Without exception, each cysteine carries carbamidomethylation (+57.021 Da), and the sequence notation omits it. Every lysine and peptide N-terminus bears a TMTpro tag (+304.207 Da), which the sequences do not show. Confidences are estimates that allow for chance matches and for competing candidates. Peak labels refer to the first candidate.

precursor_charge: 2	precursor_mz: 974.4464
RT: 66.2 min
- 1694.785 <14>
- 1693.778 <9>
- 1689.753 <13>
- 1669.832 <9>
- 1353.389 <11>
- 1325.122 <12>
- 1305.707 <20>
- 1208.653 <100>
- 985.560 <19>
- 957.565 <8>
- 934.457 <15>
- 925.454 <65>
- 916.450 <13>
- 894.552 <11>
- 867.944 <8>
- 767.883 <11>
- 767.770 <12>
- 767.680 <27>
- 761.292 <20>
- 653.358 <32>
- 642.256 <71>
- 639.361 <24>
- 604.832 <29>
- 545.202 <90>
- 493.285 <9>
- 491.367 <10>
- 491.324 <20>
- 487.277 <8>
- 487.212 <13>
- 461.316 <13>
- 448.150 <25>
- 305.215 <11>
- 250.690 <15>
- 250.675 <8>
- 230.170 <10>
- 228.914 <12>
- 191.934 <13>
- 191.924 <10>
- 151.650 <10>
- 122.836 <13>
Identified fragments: {"448.150": "y4", "545.202": "y5 +P", "642.256": "y6 +P", "461.316": "b1 +R", "985.560": "b6", "1208.653": "b9-H3PO4", "604.832": "b9-H3PO4 2+", "1305.707": "b10-H3PO4", "653.358": "b10-H3PO4 2+", "957.565": "a6", "925.454": "parent-H3PO4 2+", "305.215": "intact tag"}
Potential peptides:
* RLPGPCPGS(+79.97)PPPCGD (prob. 90%)
Modifications: phosphorylation on S9
Elemental formula: C73[13C]7H128N21[15N]2O27PS2
Mass error: +4.0 ppm
Explained intensity: 57%
Cleavages seen: 5 of 14
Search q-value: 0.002
Protein: Calcium binding protein 1 (Cabp1, D3Z1M4)
Taxon: Mus musculus
Precursor neutral mass: 1946.878 Da
Residues the ladder does not order: L2-C6, P7-S9, P12-D15

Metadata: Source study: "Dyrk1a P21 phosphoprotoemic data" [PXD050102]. Source organism: Mus musculus. Sample conditions: material: whole brain; time: postnatal day 21; extract: phosphopeptide immunoaffinity enrichment. Digest: trypsin. Instrument = Orbitrap Fusion; fragmentation = HCD.